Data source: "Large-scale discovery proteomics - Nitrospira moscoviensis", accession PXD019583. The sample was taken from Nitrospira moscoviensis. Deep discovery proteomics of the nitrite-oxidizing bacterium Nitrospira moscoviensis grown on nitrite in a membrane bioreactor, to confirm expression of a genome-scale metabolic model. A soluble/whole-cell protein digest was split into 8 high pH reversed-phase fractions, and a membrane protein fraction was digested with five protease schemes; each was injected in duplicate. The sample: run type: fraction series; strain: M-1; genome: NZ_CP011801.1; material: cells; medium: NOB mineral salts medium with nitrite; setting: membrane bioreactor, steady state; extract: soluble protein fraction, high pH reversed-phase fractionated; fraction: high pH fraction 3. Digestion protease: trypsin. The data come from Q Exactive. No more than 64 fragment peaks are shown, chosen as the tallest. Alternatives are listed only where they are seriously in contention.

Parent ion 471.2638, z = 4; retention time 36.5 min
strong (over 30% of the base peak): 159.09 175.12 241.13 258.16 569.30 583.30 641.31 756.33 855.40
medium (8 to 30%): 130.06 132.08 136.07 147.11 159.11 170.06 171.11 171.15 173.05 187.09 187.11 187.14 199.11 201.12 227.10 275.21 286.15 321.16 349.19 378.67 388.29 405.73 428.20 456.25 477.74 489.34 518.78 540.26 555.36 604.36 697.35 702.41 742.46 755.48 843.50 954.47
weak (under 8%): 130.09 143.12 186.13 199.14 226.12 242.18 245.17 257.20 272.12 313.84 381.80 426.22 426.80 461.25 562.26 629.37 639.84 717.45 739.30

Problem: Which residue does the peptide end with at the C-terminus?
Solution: Lysine, written K.

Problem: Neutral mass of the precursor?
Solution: 1881.026 Da, where the mass equals 4 times (m/z − 1.00728).

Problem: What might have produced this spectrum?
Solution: TRPADRLEPELDTIKK (99%)

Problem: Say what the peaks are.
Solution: 147.11: y1+ | 275.21: y2+ | 388.29: y3+ | 489.34: y4+ | 245.17: y4++ | 604.36: y5+ | 717.45: y6+ | 258.16: b2+ | 349.19: b6++ | 405.73: b7++ | 313.84: b8+++ | 518.78: b9++ | 583.30: b10++ | 639.84: b11++ | 697.35: b12++ | 130.09: y1-NH3+ | 257.20: y2-H2O+ | 241.13: b2-NH3+ | 461.25: b8-H2O++
Apparently also in the isolation window: GDVWVVDTNNHR (3+, m/z 471.23): 173.05: b2+ | 175.12: y1+ | 272.12: b3+ | 426.22: y3+ | 540.26: y4+ | 641.31: y5+ | 756.33: y6+ | 855.40: y7+ | 954.47: y8+